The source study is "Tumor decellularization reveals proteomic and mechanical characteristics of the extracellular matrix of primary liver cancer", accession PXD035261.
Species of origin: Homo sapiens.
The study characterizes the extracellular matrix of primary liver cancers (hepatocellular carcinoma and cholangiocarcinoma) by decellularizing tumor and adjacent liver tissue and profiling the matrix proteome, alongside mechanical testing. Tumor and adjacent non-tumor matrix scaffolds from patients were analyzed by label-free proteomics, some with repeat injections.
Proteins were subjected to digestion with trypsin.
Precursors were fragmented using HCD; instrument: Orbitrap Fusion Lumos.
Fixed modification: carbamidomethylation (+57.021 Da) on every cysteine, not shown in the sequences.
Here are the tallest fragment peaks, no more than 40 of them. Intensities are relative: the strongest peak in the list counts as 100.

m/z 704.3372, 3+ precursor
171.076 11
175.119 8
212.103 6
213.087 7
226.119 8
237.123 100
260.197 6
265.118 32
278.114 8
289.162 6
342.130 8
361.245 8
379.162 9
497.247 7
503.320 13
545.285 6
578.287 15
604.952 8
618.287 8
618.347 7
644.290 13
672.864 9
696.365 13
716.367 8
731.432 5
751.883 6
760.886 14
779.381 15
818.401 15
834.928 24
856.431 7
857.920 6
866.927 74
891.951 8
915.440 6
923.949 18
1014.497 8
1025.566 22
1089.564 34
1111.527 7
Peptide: TYNPDESSKPNM[+15.9949]IDAATLK
Chance of being right: 70%
Alternative assignments: TYNPDESSKP[+15.9949]NMIDAATLK (confidence 30%)
The doubt is over which residue is modified.
Protein: Fibrinogen gamma chain (FGG, P02679)
Location: 93-111
Organism: Homo sapiens
Peak identities for the leading candidate:
237.123 a2
866.927 y16^2+
1089.564 y10
265.118 b2
834.928 y16-CH4SO^2+
1025.566 y10-CH4SO
923.949 y17^2+
578.287 y16^3+
818.401 y15^2+
760.886 y14^2+
644.290 int PDESSK
696.365 y13^2+
503.320 y5
379.162 b3
891.951 y17-CH4SO^2+
278.114 int YN
361.245 y3
342.130 int PDE
618.347 y6
213.087 int PD
857.920 y16-H2O^2+
915.440 y17-NH3^2+
212.103 int NP
751.883 y14-H2O^2+
260.197 y2
545.285 y10^2+
731.432 y7